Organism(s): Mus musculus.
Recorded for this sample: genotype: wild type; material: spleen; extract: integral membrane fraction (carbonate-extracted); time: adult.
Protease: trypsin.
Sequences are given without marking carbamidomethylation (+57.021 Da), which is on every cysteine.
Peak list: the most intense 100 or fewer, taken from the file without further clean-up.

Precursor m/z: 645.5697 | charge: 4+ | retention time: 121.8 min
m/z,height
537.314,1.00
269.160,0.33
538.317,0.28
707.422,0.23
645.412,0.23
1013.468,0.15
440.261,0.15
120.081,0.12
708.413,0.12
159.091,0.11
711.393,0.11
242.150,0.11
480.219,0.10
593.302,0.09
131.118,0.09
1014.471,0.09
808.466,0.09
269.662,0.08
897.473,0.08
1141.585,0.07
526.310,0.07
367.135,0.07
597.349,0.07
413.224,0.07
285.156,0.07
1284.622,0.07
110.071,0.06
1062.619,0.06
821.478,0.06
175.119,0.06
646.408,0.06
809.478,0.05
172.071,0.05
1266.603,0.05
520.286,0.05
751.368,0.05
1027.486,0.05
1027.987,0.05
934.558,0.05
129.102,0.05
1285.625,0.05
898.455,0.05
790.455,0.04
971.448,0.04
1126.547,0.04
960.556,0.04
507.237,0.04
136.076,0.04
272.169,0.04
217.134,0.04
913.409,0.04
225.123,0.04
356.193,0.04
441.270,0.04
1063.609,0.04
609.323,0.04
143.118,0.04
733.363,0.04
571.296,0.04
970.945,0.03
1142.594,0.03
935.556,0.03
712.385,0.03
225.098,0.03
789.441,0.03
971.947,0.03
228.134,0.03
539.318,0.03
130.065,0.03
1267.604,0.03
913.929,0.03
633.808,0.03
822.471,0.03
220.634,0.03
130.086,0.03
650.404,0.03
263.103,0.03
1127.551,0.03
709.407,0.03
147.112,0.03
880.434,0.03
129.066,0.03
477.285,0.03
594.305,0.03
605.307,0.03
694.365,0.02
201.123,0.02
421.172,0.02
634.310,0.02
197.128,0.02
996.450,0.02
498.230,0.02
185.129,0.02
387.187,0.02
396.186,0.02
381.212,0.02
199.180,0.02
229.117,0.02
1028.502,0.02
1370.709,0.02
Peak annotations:
| m/z | ion |
|---|---|
| 175.119 | y1 +R |
| 413.224 | y3 +TH |
| 526.310 | y4 +L |
| 597.349 | y5 +A |
| 711.393 | y6 +N |
| 897.473 | y7 +W |
| 1141.585 | y9 +PF |
| 571.296 | y9²⁺ |
| 1370.709 | y11 +TQ |
| 970.945 | y16²⁺ |
| 242.150 | b2 +LQ |
| 356.193 | b3 +N |
| 1027.486 | b18²⁺ |
| 694.365 | y6-NH3 |
| 880.434 | y7-NH3 |
| 225.123 | b2-NH3 |
| 396.186 | b4-NH3 |
| 285.156 | int NGL |
| 110.071 | immonium H |
| 120.081 | immonium F |
| 159.091 | immonium W |
| 971.448 | y16²⁺ M+1 |
| 971.947 | y16²⁺ M+2 |
| 1027.987 | b18²⁺ M+1 |
| 1142.594 | y9 M+1 |
Match: LQNGLLDCASHTQPFWNALTHR (99%)
Modifications: only the fixed ones
Bond coverage: 11 of 21
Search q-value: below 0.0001
Protein match: H2-M beta1 (H2-DMb1, Q31094)
Position in protein: 90-111
Organism: Mus musculus
Observed mass: 2578.250 Da
Probably mixed in: DNHLLGTFDLTGIPPAPR, 3+, precursor 645.34. Ions: y2 272.169, b3 367.135, y4 440.261, b4 480.219, y5 537.314, b5 593.302, y7 707.422, y8 808.466, b9 1013.468, b10 1126.547, b12 1284.622